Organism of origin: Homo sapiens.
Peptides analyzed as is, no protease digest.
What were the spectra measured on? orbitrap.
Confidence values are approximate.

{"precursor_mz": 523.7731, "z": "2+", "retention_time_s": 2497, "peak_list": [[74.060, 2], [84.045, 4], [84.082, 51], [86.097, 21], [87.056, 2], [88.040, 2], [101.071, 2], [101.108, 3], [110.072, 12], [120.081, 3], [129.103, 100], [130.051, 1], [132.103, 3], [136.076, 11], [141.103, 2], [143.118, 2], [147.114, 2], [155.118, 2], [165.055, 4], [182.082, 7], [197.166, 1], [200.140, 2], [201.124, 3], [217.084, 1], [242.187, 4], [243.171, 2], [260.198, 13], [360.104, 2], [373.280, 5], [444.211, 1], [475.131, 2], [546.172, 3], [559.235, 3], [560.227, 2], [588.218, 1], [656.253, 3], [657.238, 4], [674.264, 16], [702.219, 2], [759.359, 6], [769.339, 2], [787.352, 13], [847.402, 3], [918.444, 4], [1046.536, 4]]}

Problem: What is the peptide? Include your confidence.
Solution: KADEDDIKL
Reliability: 0.99

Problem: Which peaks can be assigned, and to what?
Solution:
132.103 → y1+
260.198 → y2+
373.280 → y3+
847.402 → y7+
918.444 → y8+
200.140 → b2+
444.211 → b4+
559.235 → b5+
674.264 → b6+
787.352 → b7+
242.187 → y2-H2O+
243.171 → y2-NH3+
656.253 → b6-H2O+
657.238 → b6-NH3+
769.339 → b7-H2O+
101.108 → a1+
759.359 → a7+
1046.536 → parent+
360.104 → internal DED
475.131 → internal DEDD
84.045 → imm(E-H2O)
84.082 → imm(K-NH3)
86.097 → imm(L/I)
88.040 → imm(D)

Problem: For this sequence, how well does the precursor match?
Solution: By calculation the m/z is 523.7719, which means an error of +2.4 ppm.

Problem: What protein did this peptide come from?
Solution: Mitoguardin 1 (MIGA1, Q8NAN2), residues 190 to 198.

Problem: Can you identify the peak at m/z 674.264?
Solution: m/z 674.264 is assigned as b6+, that is, the first 6 residues (KADEDD), charge 1+.

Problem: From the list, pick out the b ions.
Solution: b2, b4, b5, b6 and b7.